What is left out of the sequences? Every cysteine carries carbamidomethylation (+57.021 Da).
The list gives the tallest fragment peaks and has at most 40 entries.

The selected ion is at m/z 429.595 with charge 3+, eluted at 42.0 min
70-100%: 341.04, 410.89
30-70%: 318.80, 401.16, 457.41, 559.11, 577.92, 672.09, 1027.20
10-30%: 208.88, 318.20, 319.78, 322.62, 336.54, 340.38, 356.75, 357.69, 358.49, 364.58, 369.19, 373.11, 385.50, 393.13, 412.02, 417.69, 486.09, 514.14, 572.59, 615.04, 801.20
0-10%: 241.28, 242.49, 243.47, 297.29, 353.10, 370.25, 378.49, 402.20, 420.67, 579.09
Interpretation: SRSEVLELIKL
Est. probability: 0.99
Competing matches: none
Mods: none | Formula: C57H103N15O18 | Monoisotopic mass: 1285.7606 Da | Intensity explained: 41% | Bonds covered: 6 of 10 | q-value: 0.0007 | From protein: GTP cyclohydrolase 1 (folE, A0A2T5IQW0) | Location: 175-185 | Species: Trichococcus patagoniensis | Observed mass: 1285.763 Da
Ions assigned:
b(10)^2 577.92
b(9) 1027.20
b(5) 559.11
b(6) 672.09
b(8)^2 457.41
b(7)^2 401.16
y(4) 486.09
b(6)^2 336.54
y(3) 373.11
y(6)^2 364.58
y(5) 615.04
b(7) 801.20
b(9)^2 514.14
y(4)^2 243.47

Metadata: Species of origin: Trichococcus patagoniensis. The sample: strain: DSM 18806T; material: cells; treatment: growth at 0 °C; extract: French press lysate, in-gel tryptic digest; fraction: gel slice d. Digestion of the proteins employed trypsin. MS2 spectra: CID, acquired on LTQ Orbitrap. The fragment scans are low resolution (about ±0.5 m/z).